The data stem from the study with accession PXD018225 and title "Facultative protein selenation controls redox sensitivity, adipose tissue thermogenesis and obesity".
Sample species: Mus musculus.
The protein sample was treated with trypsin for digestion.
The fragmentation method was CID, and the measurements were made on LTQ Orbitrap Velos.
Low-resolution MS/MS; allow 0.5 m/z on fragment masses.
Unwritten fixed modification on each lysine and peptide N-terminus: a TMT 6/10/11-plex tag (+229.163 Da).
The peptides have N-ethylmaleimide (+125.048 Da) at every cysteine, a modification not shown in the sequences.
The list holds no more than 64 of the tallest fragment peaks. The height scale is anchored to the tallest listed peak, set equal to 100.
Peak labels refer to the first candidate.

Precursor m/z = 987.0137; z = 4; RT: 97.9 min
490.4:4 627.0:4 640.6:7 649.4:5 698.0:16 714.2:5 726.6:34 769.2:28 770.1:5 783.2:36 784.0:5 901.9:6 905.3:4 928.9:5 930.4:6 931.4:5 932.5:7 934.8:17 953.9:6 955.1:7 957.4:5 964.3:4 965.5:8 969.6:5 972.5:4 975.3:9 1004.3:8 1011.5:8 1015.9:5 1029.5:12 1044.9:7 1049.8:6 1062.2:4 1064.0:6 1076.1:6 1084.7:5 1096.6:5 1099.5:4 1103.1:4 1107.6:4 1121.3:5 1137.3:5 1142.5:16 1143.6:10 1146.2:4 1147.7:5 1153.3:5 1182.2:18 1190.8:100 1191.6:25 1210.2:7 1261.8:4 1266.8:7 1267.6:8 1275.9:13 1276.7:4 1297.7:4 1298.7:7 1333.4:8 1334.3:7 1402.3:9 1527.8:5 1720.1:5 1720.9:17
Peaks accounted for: {"490.4": "y_2 +NK", "969.6": "y_14 2+", "1084.7": "y_16 2+ +ET", "1190.8": "y_18 2+ +PD", "1275.9": "y_20 2+ +GL", "1333.4": "y_21 2+ +D", "934.8": "y_22 3+ +H", "1029.5": "b_7", "640.6": "b_9 2+ +LH", "698.0": "b_10 2+ +D", "726.6": "b_11 2+ +G", "783.2": "b_12 2+ +L", "1004.3": "b_16 2+", "1096.6": "b_18 2+ +AN", "1153.3": "b_19 2+ +L", "1261.8": "b_9-H2O", "1142.5": "b_8 or y_17 2+"}
Rank 1: IELTLTELHDGLPDETANLLNEQNCVSHNK via the M+1 peak (highly likely, 85%)
Mods: only the fixed ones; Formula: C164[13C]8H277N43[15N]2O58S; Theoretical neutral mass: 3943.0039 Da; Matched intensity: 47%; Backbone bonds with an ion: 11 of 29; Protein match: Metal transporter CNNM2 (Cnnm2, Q3TWN3); Position in protein: 835-864; Organism: Mus musculus; Observed mass: 3944.026 Da (M+1 peak); Order not fixed by the main ion series: I1-E7, P13-D14, E15-T16, A17-N18, L20-H28, N29-K30